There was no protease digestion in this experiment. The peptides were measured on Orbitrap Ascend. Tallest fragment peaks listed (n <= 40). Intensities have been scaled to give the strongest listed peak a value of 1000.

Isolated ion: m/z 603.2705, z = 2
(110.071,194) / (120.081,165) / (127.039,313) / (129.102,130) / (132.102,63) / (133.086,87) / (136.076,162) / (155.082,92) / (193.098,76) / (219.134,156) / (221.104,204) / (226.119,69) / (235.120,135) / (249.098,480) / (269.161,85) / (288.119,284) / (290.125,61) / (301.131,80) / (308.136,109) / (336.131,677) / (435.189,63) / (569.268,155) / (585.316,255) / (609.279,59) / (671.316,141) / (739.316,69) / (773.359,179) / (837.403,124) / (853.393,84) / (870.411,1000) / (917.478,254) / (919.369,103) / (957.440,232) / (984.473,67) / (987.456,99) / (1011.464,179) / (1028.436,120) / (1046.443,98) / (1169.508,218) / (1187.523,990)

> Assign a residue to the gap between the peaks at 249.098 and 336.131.
Gap of 87.033 observed, consistent with residue mass 87.032 for serine (S).

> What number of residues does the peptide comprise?
Peptide length = 11 residues.

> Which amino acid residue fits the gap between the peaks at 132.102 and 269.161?
Gap 137.059: histidine (H), residue mass 137.059.

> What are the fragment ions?
132.102 -> y1 +L, 269.161 -> y2 +H, 569.268 -> y5 +GEN, 773.359 -> y7 +GF, 870.411 -> y8 +P, 957.440 -> y9 +S, 249.098 -> b2 +[Gln->pyro-Glu]-QH, 336.131 -> b3 +S, 919.369 -> b9-18, 221.104 -> a2, 308.136 -> a3, 155.082 -> PG internal, 110.071 -> imm. H, 120.081 -> imm. F

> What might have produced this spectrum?
  [Gln->pyro-Glu]-QHSPGFGENHL: 99%